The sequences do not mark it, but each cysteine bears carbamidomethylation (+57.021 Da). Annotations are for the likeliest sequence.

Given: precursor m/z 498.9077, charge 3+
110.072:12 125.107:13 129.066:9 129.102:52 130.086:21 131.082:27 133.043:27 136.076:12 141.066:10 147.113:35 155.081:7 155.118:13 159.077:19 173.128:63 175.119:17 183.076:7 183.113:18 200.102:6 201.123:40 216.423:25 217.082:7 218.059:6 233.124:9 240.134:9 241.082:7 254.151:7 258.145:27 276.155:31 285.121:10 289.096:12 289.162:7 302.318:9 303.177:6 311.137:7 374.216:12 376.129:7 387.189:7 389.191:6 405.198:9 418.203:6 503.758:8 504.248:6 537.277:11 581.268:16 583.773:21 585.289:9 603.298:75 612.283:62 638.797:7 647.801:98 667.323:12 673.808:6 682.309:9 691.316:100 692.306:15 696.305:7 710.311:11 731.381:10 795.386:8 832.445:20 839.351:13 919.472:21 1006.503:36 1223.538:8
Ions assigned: 691.316 (y_13 2+), 647.801 (y_12 2+), 603.298 (y_5), 173.128 (a_2), 612.283 (y_11 2+), 129.102 (y_1-H2O), 201.123 (b_2), 1006.503 (y_9), 147.113 (y_1), 276.155 (y_2), 133.043 (imm. C(cam)), 131.082 (int(SA-CO)), 258.145 (y_2-H2O), 919.472 (y_8), 583.773 (y_10 2+), 130.086 (y_1-NH3), 832.445 (y_7), 159.077 (int(SA)), 183.113 (b_2-H2O), 289.096 (int(AGC)), 141.066 (int(SA-H2O)), 682.309 (y_13-H2O 2+), 585.289 (y_5-H2O), 405.198 (y_3), 129.066 (int(AG)), 503.758 (y_9 2+), 638.797 (y_12-H2O 2+), 254.151 (b_3-H2O), 387.189 (y_3-H2O), 376.129 (int(SAGC)), 218.059 (int(GC))
Putative peptide: LSAGCSSTKPTEEK
Reliability: very strong
Modifications: only the fixed ones
Molecular formula: C60H103N17O25S
Theoretical neutral mass: 1493.7032 Da
Mass error: -1.3 ppm
Bonds covered: 11 of 13
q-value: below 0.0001

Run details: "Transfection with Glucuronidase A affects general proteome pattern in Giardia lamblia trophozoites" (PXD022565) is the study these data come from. Biological source: Giardia duodenalis assemblage B. Recorded for this sample: strain: WBC6; material: trophozoites; genotype: wild type (untransfected); medium: modified TYI-S-33. The digesting enzyme was trypsin. For these measurements the instrument was Q Exactive HF and fragmentation was done by HCD.